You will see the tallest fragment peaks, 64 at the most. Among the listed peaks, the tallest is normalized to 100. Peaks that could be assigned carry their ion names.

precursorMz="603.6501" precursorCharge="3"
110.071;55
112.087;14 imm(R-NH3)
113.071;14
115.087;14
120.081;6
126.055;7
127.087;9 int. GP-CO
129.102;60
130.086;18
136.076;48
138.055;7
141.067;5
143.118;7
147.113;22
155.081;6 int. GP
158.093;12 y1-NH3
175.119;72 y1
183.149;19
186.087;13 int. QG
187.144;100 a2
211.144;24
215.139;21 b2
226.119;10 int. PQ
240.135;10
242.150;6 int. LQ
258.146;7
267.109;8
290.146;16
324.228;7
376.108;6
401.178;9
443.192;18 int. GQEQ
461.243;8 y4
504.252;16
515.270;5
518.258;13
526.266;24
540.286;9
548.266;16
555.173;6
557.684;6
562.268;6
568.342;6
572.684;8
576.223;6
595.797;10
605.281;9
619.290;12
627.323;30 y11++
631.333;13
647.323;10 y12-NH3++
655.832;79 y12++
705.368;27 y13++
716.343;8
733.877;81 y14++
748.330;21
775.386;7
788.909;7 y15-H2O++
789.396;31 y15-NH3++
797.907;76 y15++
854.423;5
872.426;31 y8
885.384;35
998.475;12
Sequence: TLQGVGPQRPGQEQASR
Confidence: secure
Precursor error: -0.2 ppm; Matched intensity: 52%; Cleavages seen: 8 of 16; Organism: Oryctolagus cuniculus

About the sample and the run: Organism: Oryctolagus cuniculus. Protein digestion was performed with trypsin. Spectra from Orbitrap Exploris 240.